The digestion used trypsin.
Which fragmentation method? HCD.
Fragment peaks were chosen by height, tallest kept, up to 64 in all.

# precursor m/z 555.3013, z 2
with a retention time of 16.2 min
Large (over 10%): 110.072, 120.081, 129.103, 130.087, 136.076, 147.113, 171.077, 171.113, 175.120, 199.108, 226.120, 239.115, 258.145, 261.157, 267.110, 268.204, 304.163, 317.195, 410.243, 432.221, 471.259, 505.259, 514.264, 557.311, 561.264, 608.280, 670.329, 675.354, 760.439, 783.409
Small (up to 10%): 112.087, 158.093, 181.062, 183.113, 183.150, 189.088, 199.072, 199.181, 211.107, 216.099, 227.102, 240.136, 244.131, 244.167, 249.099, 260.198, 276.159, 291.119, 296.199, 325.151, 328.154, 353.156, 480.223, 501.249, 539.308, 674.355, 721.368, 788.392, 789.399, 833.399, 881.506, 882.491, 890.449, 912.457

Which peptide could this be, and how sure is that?
HENVQILEK
How sure: firm

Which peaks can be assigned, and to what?
110.072 = Imm-H, 129.103 = y1-H2O, 130.087 = y1-NH3, 147.113 = y1, 239.115 = a2, 249.099 = b2-H2O, 258.145 = y2-H2O, 267.110 = b2, 276.159 = y2, 353.156 = a3, 480.223 = b4, 608.280 = b5, 721.368 = b6